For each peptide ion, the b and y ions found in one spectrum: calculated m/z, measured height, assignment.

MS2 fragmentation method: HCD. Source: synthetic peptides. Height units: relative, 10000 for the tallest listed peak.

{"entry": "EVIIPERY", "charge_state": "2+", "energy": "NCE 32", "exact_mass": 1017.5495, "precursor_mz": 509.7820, "ions": [[182.081, 800, "y(1)"], [229.118, 2200, "b(2)"], [282.642, 800, "y(4)^2"], [338.182, 400, "y(2)"], [339.184, 200, "y(5)^2"], [342.202, 700, "b(3)"], [467.225, 200, "y(3)"], [564.278, 10000, "y(4)"], [677.362, 2600, "y(5)"], [790.446, 3201, "y(6)"]]}

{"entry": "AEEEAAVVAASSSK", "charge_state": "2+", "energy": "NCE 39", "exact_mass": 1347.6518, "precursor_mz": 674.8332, "ions": [[147.113, 900, "y(1)"], [201.087, 10000, "b(2)"], [234.145, 2500, "y(2)"], [321.177, 2800, "y(3)"], [330.130, 3799, "b(3)"], [408.209, 5098, "y(4)"], [410.232, 100, "y(9)^2"], [459.172, 600, "b(4)"], [479.246, 3899, "y(5)"], [530.209, 700, "b(5)"], [550.283, 6401, "y(6)"], [601.246, 500, "b(6)"], [649.352, 5801, "y(7)"], [748.420, 3101, "y(8)"], [819.457, 3000, "y(9)"], [890.494, 2000, "y(10)"], [1019.537, 800, "y(11)"], [1148.579, 500, "y(12)"]]}

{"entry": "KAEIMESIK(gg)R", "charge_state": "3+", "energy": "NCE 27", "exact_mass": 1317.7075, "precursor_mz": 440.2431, "ions": [[175.119, 1801, "y(1)"], [200.139, 400, "b(2)"], [209.132, 200, "y(2)^2"], [265.674, 700, "y(3)^2"], [287.157, 200, "b(5)^2"], [309.190, 1400, "y(4)^2"], [329.182, 1000, "b(3)"], [351.678, 200, "b(6)^2"], [395.194, 200, "b(7)^2"], [417.257, 7700, "y(2)"], [439.232, 300, "y(6)^2"], [442.266, 8599, "b(4)"], [530.341, 3501, "y(3)"], [573.307, 6001, "b(5)"], [617.373, 10000, "y(4)"], [702.349, 2500, "b(6)"], [746.416, 5400, "y(5)"], [789.381, 2100, "b(7)"], [877.456, 800, "y(6)"], [902.465, 200, "b(8)"]]}